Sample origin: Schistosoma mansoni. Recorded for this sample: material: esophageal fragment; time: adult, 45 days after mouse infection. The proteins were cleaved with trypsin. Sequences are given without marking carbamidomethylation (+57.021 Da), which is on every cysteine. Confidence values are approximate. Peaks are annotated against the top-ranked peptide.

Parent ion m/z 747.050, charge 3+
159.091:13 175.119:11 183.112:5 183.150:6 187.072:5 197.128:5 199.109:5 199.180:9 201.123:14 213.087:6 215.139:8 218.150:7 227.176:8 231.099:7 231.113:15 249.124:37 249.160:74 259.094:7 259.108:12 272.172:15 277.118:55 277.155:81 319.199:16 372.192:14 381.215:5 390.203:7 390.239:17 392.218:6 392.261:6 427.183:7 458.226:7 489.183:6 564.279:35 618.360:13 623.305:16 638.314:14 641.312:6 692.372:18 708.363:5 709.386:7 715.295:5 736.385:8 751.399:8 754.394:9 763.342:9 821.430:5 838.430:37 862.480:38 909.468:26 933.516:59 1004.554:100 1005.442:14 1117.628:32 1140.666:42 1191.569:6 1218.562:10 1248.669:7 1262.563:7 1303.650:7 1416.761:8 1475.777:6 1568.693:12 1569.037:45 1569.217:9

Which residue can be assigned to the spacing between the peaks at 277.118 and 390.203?
The gap equals 113.085 and corresponds to leucine or isoleucine (L/I), which has a residue mass of 113.084.

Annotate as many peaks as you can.
m/z 175.119: y1
m/z 197.128: internal LT-H2O
m/z 199.180: internal IL-CO
m/z 213.087: internal TE-H2O
m/z 215.139: internal LT
m/z 227.176: internal IL
m/z 231.099: internal TE
m/z 249.124: a2
m/z 259.094: internal EE
m/z 259.108: b2-H2O
m/z 277.118: b2
m/z 372.192: b3-H2O
m/z 390.203: b3
m/z 489.183: internal TEEE
m/z 564.279: y4
m/z 692.372: y5
m/z 838.430: b15++
m/z 862.480: y7
m/z 933.516: y8
m/z 1004.554: y9
m/z 1117.628: y10
m/z 1248.669: y11

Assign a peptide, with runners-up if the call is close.
EFILTEEEMIAAGLKPYER
Estimated confidence: confident
Lower-ranked matches: n/a

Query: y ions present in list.
y1, y4, y5, y7, y8, y9, y10 and y11.

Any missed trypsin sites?
Missed sites: 0.

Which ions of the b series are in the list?
b2, b3 and b15.